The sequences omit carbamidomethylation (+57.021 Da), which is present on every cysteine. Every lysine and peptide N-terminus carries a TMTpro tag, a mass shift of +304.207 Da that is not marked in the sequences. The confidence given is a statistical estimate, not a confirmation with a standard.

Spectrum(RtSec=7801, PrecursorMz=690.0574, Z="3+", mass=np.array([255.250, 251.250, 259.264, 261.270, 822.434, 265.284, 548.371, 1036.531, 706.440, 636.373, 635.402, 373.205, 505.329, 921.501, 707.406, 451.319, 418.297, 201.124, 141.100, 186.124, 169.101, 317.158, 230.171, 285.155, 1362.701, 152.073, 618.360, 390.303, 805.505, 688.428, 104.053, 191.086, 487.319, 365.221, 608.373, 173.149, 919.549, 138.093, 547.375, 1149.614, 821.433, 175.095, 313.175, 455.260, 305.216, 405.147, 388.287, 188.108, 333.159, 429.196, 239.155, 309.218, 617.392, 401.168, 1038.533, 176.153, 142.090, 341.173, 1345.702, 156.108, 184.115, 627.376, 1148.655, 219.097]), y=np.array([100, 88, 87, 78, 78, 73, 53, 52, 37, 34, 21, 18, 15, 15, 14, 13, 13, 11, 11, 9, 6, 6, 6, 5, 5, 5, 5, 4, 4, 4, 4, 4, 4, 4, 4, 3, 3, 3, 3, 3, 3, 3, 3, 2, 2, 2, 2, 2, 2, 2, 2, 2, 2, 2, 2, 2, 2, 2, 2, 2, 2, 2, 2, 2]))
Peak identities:
- y1, 451.32
- y2, 548.37
- y3, 635.40
- y4, 706.44
- y5, 805.51
- y6, 919.55
- b1, 418.30
- b2, 505.33
- b3, 636.37
- b4, 707.41
- b5, 822.43
- b6, 921.50
- b7, 1036.53
- b8, 1149.61
- y3-H2O, 617.39
- y4-H2O, 688.43
- b2-H2O, 487.32
- b3-H2O, 618.36
- b10-NH3, 1345.70
- a1, 390.30
- a3, 608.37
- int. NVA, 285.16
- int. ADVD, 401.17
- M immonium, 104.05
- intact tag, 305.22
Candidate: ISMADVDLNVASPK, 99%
Mods: only the fixed ones | Formula: C78[13C]14H156N18[15N]4O28S | Calculated mass: 2067.1531 Da | Backbone bonds with an ion: 13 of 13 | Precursor neutral mass: 2067.150 Da

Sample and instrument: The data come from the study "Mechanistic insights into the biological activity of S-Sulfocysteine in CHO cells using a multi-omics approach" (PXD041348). Sample organism: Cricetulus griseus. Conditions of this sample: run type: fraction series; strain: CHO-K1 GS; material: cells; extract: tryptic peptides, high pH reversed-phase fraction; fraction: fraction 3. The proteins had been digested by trypsin. The instrument was timsTOF Pro.